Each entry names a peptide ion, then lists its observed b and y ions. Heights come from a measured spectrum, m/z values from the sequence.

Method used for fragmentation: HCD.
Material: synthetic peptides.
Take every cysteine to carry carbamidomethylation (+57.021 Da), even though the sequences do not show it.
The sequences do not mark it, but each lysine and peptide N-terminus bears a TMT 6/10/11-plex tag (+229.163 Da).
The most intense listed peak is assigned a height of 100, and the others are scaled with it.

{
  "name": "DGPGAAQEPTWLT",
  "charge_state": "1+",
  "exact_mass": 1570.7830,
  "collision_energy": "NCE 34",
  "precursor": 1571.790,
  "mass_to_charge": [345.20,402.22,419.23,499.27,556.29,617.33,627.33,698.37,826.43,955.47,1052.52,1153.57,1170.58,1227.60,1339.65,1452.73],
  "intensity": [29,18,1,4,20,7,50,46,66,100,7,14,2,3,10,8],
  "annotation": ["b1","b2","y3","b3","b4","y5","b5","b6","b7","b8","b9","b10","y11","y12","b11","b12"]
}

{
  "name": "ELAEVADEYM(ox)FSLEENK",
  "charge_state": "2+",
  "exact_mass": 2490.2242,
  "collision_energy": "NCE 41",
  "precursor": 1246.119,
  "mass_to_charge": [359.21,376.28,472.30,490.32,543.33,619.36,672.38,748.40,771.45,842.48,861.49,948.52,957.51,1086.55,1095.59,1249.61],
  "intensity": [95,26,65,30,60,19,100,12,32,12,9,9,33,13,5,3],
  "annotation": ["b1","y1","b2","y2","b3","y3","b4","y4","b5","b6","y5","y6","b7","b8","y7","b9"]
}

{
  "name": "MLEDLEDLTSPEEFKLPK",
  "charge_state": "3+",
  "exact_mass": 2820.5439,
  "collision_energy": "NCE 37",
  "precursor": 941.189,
  "mass_to_charge": [361.21,376.28,472.34,473.33,474.29,545.87,586.41,603.34,610.39,674.92,718.36,723.44,766.96,817.48,831.45,874.02,931.54,943.67,960.49,996.06,1052.60,1075.52,1090.74,1110.11,1118.58,1174.64,1175.12,1188.60,1219.78,1231.18,1289.65,1376.68,1445.88,1532.91,1602.78,1633.96,1731.82,1878.89],
  "intensity": [30,21,15,100,15,21,25,22,19,2,70,60,26,16,21,25,12,9,22,5,14,65,8,7,28,8,20,18,4,6,13,11,21,8,2,4,2,2],
  "annotation": ["b1","y1","y4 2+","y2","b2","y5 2+","y3","b3","y6 2+","y7 2+","b4","y8 2+","y9 2+","y10 2+","b5","y11 2+","y12 2+","y4","b6","y13 2+","y14 2+","b7","y5","y15 2+","b15 2+","y16 2+","b16 2+","b8","y6","y17 2+","b9","b10","y8","y9","b12","y10","b13","b14"]
}

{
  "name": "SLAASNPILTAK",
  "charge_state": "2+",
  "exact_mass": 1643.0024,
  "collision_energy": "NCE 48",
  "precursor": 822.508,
  "mass_to_charge": [317.20,376.28,430.29,447.31,501.32,548.36,572.36,659.39,661.44,773.44,870.49,871.58,983.57],
  "intensity": [100,34,67,22,71,18,37,19,10,27,4,5,2],
  "annotation": ["b1","y1","b2","y2","b3","y3","b4","b5","y4","b6","b7","y6","b8"]
}

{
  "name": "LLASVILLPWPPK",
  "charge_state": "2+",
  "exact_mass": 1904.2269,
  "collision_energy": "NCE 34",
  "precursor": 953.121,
  "mass_to_charge": [343.25,376.28,456.34,473.33,527.38,570.38,614.41,713.48,756.46,826.56,853.51,939.64,966.60,1052.73,1079.68,1192.77,1335.86],
  "intensity": [10,23,10,8,11,100,13,22,4,30,38,40,9,33,3,3,2],
  "annotation": ["b1","y1","b2","y2","b3","y3","b4","b5","y4","b6","y5","b7","y6","b8","y7","y8","b10"]
}

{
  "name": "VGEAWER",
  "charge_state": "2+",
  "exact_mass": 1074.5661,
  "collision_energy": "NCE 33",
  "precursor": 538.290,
  "mass_to_charge": [175.12,304.16,329.24,386.26,490.24,515.30,561.28,586.34,690.32,747.34,772.42,901.46],
  "intensity": [100,4,22,5,3,41,31,51,1,24,28,28],
  "annotation": ["y1","y2","b1","b2","y3","b3","y4","b4","y5","y6","b5","b6"]
}

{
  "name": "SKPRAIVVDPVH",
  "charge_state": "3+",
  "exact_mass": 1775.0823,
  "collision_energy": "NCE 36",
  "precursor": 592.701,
  "mass_to_charge": [156.08,255.15,352.20,464.31,556.37,605.91,655.44,674.46,712.95,761.48,811.01,1424.90],
  "intensity": [83,4,9,2,3,8,7,1,100,21,13,1],
  "annotation": ["y1","y2","y3","b4 2+","b6 2+","b7 2+","b8 2+","b2","b9 2+","b10 2+","b11 2+","b9"]
}

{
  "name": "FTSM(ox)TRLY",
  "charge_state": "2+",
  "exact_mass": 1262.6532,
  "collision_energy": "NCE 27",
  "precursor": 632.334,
  "mass_to_charge": [182.08,295.17,377.24,451.27,478.29,485.25,541.80,552.31,712.35,786.38,813.40,887.43],
  "intensity": [16,24,37,23,21,100,48,14,38,12,11,47],
  "annotation": ["y1","y2","b1","y3","b2","b6 2+","b7 2+","y4","b4","y6","b5","y7"]
}

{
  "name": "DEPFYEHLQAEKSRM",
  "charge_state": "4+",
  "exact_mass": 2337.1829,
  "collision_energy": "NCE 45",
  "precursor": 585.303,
  "mass_to_charge": [150.06,306.16,345.20,375.73,393.19,440.25,443.58,474.24,475.77,539.80,571.29,574.27,596.34,664.87,718.36,729.39,750.45,810.92,879.49,881.42,950.53,1010.47,1078.59,1191.67],
  "intensity": [1,2,40,3,3,2,1,100,5,11,29,2,20,9,42,2,3,2,2,10,3,10,4,3],
  "annotation": ["y1","y2","b1","y4 2+","y3","y5 2+","y9 3+","b2","y6 2+","y7 2+","b3","b7 2+","y8 2+","y9 2+","b4","y10 2+","y4","y11 2+","y5","b5","y6","b6","y7","y8"]
}

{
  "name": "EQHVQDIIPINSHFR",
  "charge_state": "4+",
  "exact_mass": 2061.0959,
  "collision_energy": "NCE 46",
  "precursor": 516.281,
  "mass_to_charge": [175.12,230.13,273.64,312.67,322.19,359.21,362.20,426.23,483.75,487.27,540.29,546.28,624.33,660.32,723.40,773.41,852.45,870.46,966.48],
  "intensity": [16,3,1,41,10,16,15,21,100,40,5,10,42,19,12,5,1,11,6],
  "annotation": ["y1","y3 2+","y4 2+","b3 2+","y2","b1","b4 2+","b5 2+","b6 2+","b2","b7 2+","y4","b3","y5","b4","y6","y14 2+","y7","b6"]
}

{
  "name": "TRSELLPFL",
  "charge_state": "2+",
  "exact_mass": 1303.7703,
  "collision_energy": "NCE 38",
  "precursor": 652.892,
  "mass_to_charge": [132.10,279.17,331.22,352.20,376.22,408.74,465.28,487.32,489.31,513.81,574.35,587.35,703.39,816.48,929.56,1173.68],
  "intensity": [6,64,2,98,78,59,100,4,4,96,7,24,20,27,48,2],
  "annotation": ["y1","y2","b1","b4 2+","y3","b5 2+","b6 2+","b2","y4","b7 2+","b3","b8 2+","b4","b5","b6","b8"]
}